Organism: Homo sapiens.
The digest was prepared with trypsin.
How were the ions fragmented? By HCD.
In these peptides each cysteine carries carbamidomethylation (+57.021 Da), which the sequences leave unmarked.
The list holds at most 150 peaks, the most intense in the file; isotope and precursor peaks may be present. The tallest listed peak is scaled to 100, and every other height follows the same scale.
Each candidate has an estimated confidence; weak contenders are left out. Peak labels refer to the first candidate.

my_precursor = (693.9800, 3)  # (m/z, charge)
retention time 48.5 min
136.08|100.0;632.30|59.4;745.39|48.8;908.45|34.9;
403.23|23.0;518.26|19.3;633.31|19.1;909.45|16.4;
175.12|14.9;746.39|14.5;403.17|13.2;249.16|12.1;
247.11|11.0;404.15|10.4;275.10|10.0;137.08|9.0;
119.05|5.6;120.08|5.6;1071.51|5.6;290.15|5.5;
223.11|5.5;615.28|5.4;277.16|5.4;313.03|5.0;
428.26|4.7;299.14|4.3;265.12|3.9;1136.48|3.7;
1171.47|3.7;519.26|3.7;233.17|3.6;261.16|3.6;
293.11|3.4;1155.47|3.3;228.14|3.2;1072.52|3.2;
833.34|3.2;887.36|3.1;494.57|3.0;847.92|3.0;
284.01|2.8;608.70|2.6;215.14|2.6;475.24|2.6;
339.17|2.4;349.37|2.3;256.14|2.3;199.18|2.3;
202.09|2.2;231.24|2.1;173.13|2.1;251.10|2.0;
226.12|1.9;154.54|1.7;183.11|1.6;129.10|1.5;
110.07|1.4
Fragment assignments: 175.12 is y1, 290.15 is y2, 403.23 is y3, 518.26 is y4, 632.30 is y5, 745.39 is y6, 908.45 is y7, 1071.51 is y8, 293.11 is b2, 615.28 is y5-NH3, 275.10 is b2-H2O, 403.17 is b3-H2O, 404.15 is b3-NH3, 833.34 is b7-H2O, 265.12 is a2, 223.11 is int(SY-CO), 228.14 is int(LN), 249.16 is int(YL-CO), 251.10 is int(SY), 277.16 is int(YL), 136.08 is imm(Y), 137.08 is imm(Y) 13C, 519.26 is y4 13C, 633.31 is y5 13C, 746.39 is y6 13C, 909.45 is y7 13C, 1072.52 is y8 13C
Best hit: EYQLN(+0.98)DSASYYLNDLDR
Match probability: 80%
Alternative assignments: EYQ(+0.98)LNDSASYYLNDLDR 10%; EYQLNDSASYYLNDLDR isolated at M+1 5%
Species: Homo sapiens